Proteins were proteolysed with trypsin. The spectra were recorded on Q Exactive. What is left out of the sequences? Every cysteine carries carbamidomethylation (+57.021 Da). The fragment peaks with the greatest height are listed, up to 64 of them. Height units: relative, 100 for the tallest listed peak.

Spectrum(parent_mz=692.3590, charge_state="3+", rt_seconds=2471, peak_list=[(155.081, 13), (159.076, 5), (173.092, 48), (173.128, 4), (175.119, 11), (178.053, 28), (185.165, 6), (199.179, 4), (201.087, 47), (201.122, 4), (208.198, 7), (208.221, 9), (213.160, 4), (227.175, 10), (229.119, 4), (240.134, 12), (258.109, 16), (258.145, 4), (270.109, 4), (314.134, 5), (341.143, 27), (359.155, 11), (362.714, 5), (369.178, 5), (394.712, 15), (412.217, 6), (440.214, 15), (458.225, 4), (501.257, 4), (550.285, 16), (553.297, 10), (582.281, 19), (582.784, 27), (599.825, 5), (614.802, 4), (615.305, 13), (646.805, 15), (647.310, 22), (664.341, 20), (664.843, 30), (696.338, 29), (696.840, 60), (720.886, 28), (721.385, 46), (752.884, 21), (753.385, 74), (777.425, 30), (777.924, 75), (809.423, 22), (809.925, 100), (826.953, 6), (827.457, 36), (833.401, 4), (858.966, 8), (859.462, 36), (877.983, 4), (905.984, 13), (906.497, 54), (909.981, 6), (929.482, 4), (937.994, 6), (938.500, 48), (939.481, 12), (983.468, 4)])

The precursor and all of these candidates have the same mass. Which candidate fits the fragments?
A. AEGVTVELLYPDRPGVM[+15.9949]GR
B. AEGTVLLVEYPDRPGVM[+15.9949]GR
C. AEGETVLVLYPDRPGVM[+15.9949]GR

Choice B (AEGTVLLVEYPDRPGVM[+15.9949]GR). Totals of matched b and y ions: 8 for A, 13 for B and 6 for C.

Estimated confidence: firm
Assigned peaks: 173.092 = a2, 201.087 = b2, 721.385 = y13-CH4SO 2+ M+1, 777.425 = y14-CH4SO 2+, 664.843 = y12-CH4SO 2+ M+1, 696.338 = y12 2+, 720.886 = y13-CH4SO 2+, 582.784 = y10 2+ M+1, 341.143 = b4-H2O, 647.310 = y11 2+ M+1, 809.423 = y14 2+, 752.884 = y13 2+, 664.341 = y12-CH4SO 2+, 582.281 = y10 2+, 258.109 = b3, 550.285 = y10-CH4SO 2+, 646.805 = y11 2+, 440.214 = b5-H2O, 394.712 = y7 2+, 240.134 = internal GTV-H2O, 359.155 = b4, 175.119 = y1, 553.297 = b6-H2O, 858.966 = y15 2+, 937.994 = y17 2+, 826.953 = y15-CH4SO 2+, 362.714 = y7-CH4SO 2+, 929.482 = y17-NH3 2+, 983.468 = y9-NH3, 614.802 = y11-CH4SO 2+, 258.145 = internal GTV, 458.225 = b5